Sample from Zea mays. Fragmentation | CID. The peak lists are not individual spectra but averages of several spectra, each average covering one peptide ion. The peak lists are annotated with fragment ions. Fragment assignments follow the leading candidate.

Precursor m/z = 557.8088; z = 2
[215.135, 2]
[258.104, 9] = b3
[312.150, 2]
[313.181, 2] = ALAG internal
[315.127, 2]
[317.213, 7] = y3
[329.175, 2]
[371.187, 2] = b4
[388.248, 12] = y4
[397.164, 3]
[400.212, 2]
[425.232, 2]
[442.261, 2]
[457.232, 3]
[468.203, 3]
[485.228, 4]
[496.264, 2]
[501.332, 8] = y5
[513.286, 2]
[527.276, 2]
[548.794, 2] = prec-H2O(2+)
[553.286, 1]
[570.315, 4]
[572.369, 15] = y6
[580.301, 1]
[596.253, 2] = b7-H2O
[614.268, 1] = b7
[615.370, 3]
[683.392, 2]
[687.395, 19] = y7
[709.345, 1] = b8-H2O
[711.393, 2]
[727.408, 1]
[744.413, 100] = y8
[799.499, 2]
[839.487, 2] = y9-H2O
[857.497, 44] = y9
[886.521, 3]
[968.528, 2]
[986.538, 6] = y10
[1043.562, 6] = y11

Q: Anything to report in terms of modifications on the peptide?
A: Modifications to report: none.

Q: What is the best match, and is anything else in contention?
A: AGELGDALAGLK
ID confidence: 99%

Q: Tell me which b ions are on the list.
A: b3, b4 and b7.

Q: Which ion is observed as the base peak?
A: The m/z 744.413 peak is y8, meaning the last 8 residues (GDALAGLK), charge 1+.

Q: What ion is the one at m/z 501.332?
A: Ion y5 is the peak at m/z 501.332: the last 5 residues (LAGLK), charge 1+.

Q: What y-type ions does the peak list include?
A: y3, y4, y5, y6, y7, y8, y9, y10 and y11.